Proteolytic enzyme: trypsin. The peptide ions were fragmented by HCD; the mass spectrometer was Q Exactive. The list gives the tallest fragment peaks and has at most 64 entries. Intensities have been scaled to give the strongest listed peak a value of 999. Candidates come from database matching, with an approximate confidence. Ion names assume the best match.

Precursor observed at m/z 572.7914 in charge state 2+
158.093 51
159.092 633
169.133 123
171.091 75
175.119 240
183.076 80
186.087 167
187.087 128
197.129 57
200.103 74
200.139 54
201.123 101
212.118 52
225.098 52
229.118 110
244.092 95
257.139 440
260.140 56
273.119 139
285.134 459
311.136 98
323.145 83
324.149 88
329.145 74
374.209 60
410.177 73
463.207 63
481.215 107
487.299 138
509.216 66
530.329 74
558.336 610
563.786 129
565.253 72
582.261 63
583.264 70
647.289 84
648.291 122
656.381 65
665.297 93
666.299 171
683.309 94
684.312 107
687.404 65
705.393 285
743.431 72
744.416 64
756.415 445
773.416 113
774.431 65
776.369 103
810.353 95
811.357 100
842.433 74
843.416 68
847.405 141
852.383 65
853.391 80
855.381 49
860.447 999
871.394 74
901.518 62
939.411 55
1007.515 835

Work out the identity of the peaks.
860.45 y7+
1007.52 y8+
285.13 b2+
257.14 a2+
175.12 y1+
563.79 parent-H2O++
773.42 y6+
530.33 y4+
842.43 y7-H2O+
843.42 y7-NH3+
158.09 y1-NH3+

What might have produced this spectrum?
HFSNELLER - 99%

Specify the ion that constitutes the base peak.
m/z 860.447 is assigned as y7+, that is, the last 7 residues (SNELLER), charge 1+.